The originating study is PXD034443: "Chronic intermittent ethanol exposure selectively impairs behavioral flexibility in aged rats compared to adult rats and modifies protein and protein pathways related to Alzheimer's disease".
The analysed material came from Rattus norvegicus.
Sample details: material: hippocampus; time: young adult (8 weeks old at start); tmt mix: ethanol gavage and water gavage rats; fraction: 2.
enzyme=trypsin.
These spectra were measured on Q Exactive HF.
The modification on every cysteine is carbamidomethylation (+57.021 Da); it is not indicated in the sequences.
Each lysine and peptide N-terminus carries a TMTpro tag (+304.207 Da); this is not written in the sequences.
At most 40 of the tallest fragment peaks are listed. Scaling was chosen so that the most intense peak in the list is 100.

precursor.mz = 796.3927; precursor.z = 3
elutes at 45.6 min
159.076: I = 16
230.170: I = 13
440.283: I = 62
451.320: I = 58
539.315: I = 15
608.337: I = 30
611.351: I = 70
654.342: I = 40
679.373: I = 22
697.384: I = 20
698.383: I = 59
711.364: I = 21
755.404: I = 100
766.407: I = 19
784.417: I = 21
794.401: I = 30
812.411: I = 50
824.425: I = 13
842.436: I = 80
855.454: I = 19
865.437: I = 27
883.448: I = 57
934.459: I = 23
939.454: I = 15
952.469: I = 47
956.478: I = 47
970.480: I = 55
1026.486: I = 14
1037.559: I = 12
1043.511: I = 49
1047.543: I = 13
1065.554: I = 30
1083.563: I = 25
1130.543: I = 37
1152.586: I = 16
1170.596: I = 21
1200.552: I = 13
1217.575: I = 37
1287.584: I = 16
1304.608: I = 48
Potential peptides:
* DAYGTASLSSSSNSGSCK, 0.99
Mods: only the fixed ones; Formula: C85[13C]14H161N23[15N]4O38S; Precursor error: -0.2 ppm; Backbone bonds with an ion: 15 of 17; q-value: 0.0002; Protein: Syntaphilin (Snph, B5DF41); Protein positions: 27-44; Taxon: Rattus norvegicus; Neutral mass: 2386.156 Da; Residues whose order the peaks leave open: D1-Y3
Peak assignments:
* 159.076 = GT internal
* 451.320 = y1
* 611.351 = y2
* 654.342 = b3
* 698.383 = y3
* 711.364 = b4
* 755.404 = y4
* 784.417 = a5
* 794.401 = b5-H2O
* 812.411 = b5
* 824.425 = y5-H2O
* 842.436 = y5
* 855.454 = a6
* 865.437 = b6-H2O
* 883.448 = b6
* 939.454 = y6-NH3
* 952.469 = b7-H2O
* 956.478 = y6
* 970.480 = b7
* 1026.486 = y7-NH3
* 1043.511 = y7
* 1065.554 = b8-H2O
* 1083.563 = b8
* 1130.543 = y8
* 1152.586 = b9-H2O
* 1170.596 = b9
* 1200.552 = y9-NH3
* 1217.575 = y9
* 1287.584 = y10-NH3
* 1304.608 = y10